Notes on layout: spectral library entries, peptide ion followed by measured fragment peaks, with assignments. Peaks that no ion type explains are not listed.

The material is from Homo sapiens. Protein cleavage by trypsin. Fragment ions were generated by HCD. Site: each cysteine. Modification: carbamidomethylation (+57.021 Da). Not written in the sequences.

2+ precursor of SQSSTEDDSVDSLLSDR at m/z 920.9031
175.118	115	y1
199.071	96	b2-NH3
216.097	999	b2
303.130	165	b3
377.178	485	y3
490.263	334	y4
690.379	483	y6
805.404	623	y7
991.502	430	y9
1106.527	337	y10
1221.555	409	y11
1350.604	316	y12
1451.650	364	y13
1538.690	110	y14
1625.720	321	y15
1626.710	395	y15 iso1
Estimated confidence: very strong, 99%

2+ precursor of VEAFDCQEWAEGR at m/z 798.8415
101.071	70	immonium Q
102.055	53	immonium E
120.081	340	immonium F
175.119	220	y1
201.088	56	EA internal
201.123	877	a2
229.119	999	b2
232.140	454	y2
300.155	476	b3
334.141	58	AFD internal
361.182	270	y3
432.219	313	y4
618.302	325	y5
747.341	287	y6
858.385	144	y7-NH3
875.405	269	y7
1035.439	423	y8
1150.459	550	y9
1297.517	324	y10
1368.557	346	y11
Estimated confidence: very strong, 99%